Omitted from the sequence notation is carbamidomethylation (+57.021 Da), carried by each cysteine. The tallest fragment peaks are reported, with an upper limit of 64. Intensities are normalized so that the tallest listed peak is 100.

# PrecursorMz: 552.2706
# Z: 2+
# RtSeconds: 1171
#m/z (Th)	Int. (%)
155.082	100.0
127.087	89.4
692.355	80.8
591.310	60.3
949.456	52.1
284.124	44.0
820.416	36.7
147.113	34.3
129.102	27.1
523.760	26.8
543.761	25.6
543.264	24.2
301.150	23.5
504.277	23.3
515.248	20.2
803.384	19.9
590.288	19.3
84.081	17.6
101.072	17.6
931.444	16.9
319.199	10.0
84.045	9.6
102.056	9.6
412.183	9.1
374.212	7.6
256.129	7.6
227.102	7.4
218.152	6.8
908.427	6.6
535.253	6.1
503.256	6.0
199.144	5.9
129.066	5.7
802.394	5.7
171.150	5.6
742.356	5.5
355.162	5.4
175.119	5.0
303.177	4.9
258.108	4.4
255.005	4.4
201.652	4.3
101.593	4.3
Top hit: GPEQTSGQTAK
Probability: 0.99
Modified residues: none; Molecular formula: C44H74N14O19; Calculated monoisotopic mass: 1102.5255 Da; Precursor error: +1.1 ppm; Bond coverage: 9 of 10; Protein: Biorientation of chromosomes in cell division protein 1-like 1 (BOD1L1, Q8NFC6); Protein's organism: Homo sapiens; Residues the ladder does not order: G7-Q8
Peak identities: 155.082 (b2), 127.087 (a2), 692.355 (y7), 591.310 (y6), 949.456 (y9), 284.124 (b3), 820.416 (y8), 147.113 (y1), 129.102 (y1-H2O), 523.760 (y10 2+), 543.761 (p-NH3 2+), 543.264 (p-H2O 2+), 301.150 (internal-QTA), 504.277 (y5), 515.248 (y10-NH3 2+), 803.384 (y8-NH3), 84.081 (immonium K-NH3), 101.072 (immonium Q), 931.444 (y9-H2O), 319.199 (y3), 84.045 (immonium E-H2O), 102.056 (immonium E), 412.183 (b4), 256.129 (a3), 227.102 (internal-PE), 218.152 (y2), 355.162 (internal-PEQ), 258.108 (internal-EQ)

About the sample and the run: The specimen is from Homo sapiens. Sample details: material: glioblastoma cell line cells. Fragmentation was done with HCD.